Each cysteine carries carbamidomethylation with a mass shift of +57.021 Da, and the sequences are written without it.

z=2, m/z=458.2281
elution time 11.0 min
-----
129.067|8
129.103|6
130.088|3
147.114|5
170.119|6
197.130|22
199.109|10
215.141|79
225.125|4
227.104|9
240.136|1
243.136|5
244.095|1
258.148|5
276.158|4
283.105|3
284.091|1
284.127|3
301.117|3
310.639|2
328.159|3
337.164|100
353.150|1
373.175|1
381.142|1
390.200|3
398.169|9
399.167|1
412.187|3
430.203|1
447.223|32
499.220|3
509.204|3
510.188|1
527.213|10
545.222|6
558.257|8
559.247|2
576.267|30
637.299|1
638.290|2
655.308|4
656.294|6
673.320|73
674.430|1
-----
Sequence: EIPEGNEK
Assignment confidence: 0.99
Modified residues: none
Formula: C38H62N10O16
Theoretical neutral mass: 914.4345 Da
Precursor mass error: +7.8 ppm
Explained intensity: 86%
Source protein: Cathepsin K (CTSK, P43235)
Annotation:
-----
129.067|8 none
129.103|6 y1-H2O
130.088|3 y1-NH3
147.114|5 y1
170.119|6 none
197.130|22 none
199.109|10 int. PE-CO
215.141|79 a2
225.125|4 b2-H2O
227.104|9 int. PE
240.136|1 none
243.136|5 b2
244.095|1 int. NE
258.148|5 y2-H2O
276.158|4 y2
283.105|3 int. EGN-H2O
284.091|1 none
284.127|3 int. PEG
301.117|3 int. EGN
310.639|2 none
328.159|3 y6-H2O(2+)
337.164|100 y6(2+)
353.150|1 none
373.175|1 y3-NH3
381.142|1 none
390.200|3 y3
398.169|9 int. PEGN
399.167|1 none
412.187|3 none
430.203|1 none
447.223|32 y4
499.220|3 none
509.204|3 none
510.188|1 none
527.213|10 int. PEGNE
545.222|6 none
558.257|8 y5-H2O
559.247|2 none
576.267|30 y5
637.299|1 none
638.290|2 none
655.308|4 y6-H2O
656.294|6 y6-NH3
673.320|73 y6
674.430|1 none
-----

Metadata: Sample organism: Homo sapiens. Cleaved with trypsin. Fragmentation method: HCD.